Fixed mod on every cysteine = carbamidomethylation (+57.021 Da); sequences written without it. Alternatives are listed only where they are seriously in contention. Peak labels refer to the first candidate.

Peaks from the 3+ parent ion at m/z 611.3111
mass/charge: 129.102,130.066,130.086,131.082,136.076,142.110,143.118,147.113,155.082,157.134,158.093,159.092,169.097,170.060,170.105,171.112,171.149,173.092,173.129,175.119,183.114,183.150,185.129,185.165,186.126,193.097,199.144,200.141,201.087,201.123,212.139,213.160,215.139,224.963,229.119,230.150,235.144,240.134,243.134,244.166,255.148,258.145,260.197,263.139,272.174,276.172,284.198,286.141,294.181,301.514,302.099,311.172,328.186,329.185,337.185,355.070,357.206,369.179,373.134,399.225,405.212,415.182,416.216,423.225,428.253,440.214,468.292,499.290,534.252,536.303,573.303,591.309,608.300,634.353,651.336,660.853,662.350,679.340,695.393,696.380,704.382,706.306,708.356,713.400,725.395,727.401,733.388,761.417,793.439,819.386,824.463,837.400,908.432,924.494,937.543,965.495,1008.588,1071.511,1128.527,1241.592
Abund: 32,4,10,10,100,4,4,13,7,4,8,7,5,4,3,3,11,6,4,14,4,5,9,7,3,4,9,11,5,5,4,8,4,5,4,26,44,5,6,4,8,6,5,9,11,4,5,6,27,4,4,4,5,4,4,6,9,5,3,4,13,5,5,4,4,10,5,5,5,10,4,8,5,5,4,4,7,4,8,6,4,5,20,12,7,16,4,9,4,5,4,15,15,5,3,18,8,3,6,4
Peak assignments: y_1 +K (147.113), y_2 +F (294.181), y_3 +E (423.225), y_4 +I (536.303), y_5 +D (651.336), y_6 +G (708.356), y_7 +E (837.400), y_8 +A (908.432), y_9 +Y (1071.511), y_10 +G (1128.527), y_11 +L (1241.592), b_2 +YV (263.139), b_5 +AKE (591.309), b_7 +LG (761.417), b_8 +Y (924.494), y_1-H2O (129.102), y_1-NH3 (130.086), y_2-H2O (276.172), y_3-H2O (405.212), y_7-H2O (819.386), b_5-H2O (573.303), a_2 (235.144), internal-GDI (286.141), internal-EGD (302.099), internal-AEGD (373.134), internal-EGDI (415.182), internal-VAKE (428.253), Y immonium (136.076)
Putative peptide: YVAKELGYAEGDIEFK
Posterior probability: 99%
PTMs: none; Formula: C85H126N18O27; Calculated mass: 1830.9040 Da; Precursor error: +4.1 ppm; Intensity explained: 45%; Backbone bonds with an ion: 12 of 15; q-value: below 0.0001; Neutral mass: 1830.911 Da

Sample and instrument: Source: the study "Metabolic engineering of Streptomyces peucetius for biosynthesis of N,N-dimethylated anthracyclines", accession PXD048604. Species sampled: Streptomyces peucetius subsp. caesius. The protease here was trypsin. Acquired on Q Exactive HF with HCD.